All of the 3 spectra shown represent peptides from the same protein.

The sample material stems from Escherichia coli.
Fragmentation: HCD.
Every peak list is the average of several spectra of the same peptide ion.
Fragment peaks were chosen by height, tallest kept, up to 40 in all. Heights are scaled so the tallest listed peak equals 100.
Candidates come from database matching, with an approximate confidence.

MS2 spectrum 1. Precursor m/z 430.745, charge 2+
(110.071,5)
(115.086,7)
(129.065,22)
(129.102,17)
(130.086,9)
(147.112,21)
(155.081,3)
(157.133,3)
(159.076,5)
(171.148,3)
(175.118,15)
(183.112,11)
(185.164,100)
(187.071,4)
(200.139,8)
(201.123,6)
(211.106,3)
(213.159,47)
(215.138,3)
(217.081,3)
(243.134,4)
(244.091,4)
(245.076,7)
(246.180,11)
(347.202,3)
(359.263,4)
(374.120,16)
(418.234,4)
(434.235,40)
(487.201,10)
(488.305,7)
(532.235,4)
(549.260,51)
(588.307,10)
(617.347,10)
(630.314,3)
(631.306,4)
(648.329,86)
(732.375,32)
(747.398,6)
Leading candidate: LVVN[Deamidated]SATR, 0.99
Marked peaks: 159.076 is internal-SA, 175.118 is y1+, 185.164 is a2+, 213.159 is b2+, 347.202 is y3+, 434.235 is y4+, 532.235 is y5-NH3+, 549.260 is y5+, 630.314 is y6-H2O+, 631.306 is y6-NH3+, 648.329 is y6+, 747.398 is y7+

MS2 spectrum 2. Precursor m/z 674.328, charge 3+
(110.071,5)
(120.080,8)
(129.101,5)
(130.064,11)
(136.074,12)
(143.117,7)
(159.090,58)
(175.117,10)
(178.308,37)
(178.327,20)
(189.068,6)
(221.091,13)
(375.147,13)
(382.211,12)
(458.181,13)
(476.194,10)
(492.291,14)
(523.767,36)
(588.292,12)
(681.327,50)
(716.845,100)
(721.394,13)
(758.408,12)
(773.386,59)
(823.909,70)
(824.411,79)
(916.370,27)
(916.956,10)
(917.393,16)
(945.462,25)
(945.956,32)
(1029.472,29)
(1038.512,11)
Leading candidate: MGWTIAWEPADRDFIGR, 0.99
Marked peaks: 120.080 is imm. F, 159.090 is imm. W, 175.117 is y1+, 189.068 is b2+, 375.147 is b3+, 382.211 is y6++, 458.181 is b4-H2O+, 476.194 is b4+, 492.291 is y4+, 523.767 is y9++, 588.292 is y10++, 681.327 is y11++, 716.845 is y12++, 773.386 is y13++, 823.909 is y14++, 824.411 is y14++ isotope, 916.956 is y15++, 945.462 is y16++, 945.956 is y16++ isotope

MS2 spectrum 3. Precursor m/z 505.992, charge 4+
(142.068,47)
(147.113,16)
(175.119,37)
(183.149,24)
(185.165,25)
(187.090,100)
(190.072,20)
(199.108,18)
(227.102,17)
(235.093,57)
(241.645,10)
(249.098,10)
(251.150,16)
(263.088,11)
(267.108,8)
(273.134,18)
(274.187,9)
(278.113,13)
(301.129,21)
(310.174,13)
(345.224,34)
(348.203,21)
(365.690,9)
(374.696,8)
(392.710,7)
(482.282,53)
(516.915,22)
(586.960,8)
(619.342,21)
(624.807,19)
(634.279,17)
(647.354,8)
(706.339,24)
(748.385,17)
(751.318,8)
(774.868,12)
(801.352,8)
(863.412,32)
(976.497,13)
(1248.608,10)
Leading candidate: MMPLHYGSQIDEHHAVR, 0.99
Marked peaks: 175.119 is y1+, 235.093 is a2+, 241.645 is y4++, 249.098 is internal-EH-H2O, 251.150 is internal-LH, 263.088 is b2+, 267.108 is internal-EH, 273.134 is internal-HY-CO, 274.187 is y2+, 301.129 is internal-HY, 310.174 is y5++, 345.224 is y3+, 348.203 is internal-PLH, 365.690 is y6-H2O++, 374.696 is y6++, 482.282 is y4+, 516.915 is y13+++, 586.960 is y15+++, 619.342 is y5+, 624.807 is y11++, 706.339 is y12++, 748.385 is y6+, 774.868 is y13++, 863.412 is y7+, 976.497 is y8+, 1248.608 is y11+

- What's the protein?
  Aminomethyltransferase (gcvT, P27248).

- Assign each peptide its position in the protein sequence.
  MMPLHYGSQIDEHHAVR (25-41), LVVNSATR (111-118), MGWTIAWEPADRDFIGR (251-267).

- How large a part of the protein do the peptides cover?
  covered=42; length=364 residues; coverage=12%